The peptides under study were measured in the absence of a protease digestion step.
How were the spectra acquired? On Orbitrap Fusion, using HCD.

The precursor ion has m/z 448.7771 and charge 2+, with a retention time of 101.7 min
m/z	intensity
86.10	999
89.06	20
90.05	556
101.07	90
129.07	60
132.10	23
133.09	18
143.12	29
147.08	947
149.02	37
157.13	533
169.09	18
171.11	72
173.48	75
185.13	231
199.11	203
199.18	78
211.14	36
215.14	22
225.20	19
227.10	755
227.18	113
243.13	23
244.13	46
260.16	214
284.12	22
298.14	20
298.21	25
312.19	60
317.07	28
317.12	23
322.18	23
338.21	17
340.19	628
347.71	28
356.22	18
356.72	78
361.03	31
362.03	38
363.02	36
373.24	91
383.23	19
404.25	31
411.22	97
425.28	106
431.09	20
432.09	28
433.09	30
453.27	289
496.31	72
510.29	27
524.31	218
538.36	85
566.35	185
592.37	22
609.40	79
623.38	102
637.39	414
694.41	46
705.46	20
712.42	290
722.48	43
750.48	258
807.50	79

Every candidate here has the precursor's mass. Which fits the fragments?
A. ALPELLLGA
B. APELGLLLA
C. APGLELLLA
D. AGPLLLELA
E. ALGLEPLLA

Answer: A
Number of matched b and y ions: 11 for A, 5 for B, 3 for C, 4 for D and 5 for E.

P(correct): 0.99
Annotated peaks:
86.10,imm L/I
90.05,y1
129.07,y2-H2O
143.12,int(LG-CO)
147.08,y2
157.13,a2
171.11,int(LG)
185.13,b2
199.11,int(PE-CO)
199.18,int(LL-CO)
211.14,int(LP)
215.14,int(EL-CO)
227.10,int(PE)
227.18,int(LL)
243.13,int(EL)
260.16,y3
322.18,int(LPE-H2O)
338.21,int(ELL-H2O)
340.19,int(LPE)
356.22,int(ELL)
373.24,y4
383.23,a4
411.22,b4
453.27,int(LPEL)
496.31,a5
524.31,b5
566.35,int(PELLL)
609.40,a6
623.38,int(PELLLG)
637.39,b6
694.41,y7-H2O
712.42,y7
722.48,a7
750.48,b7
807.50,b8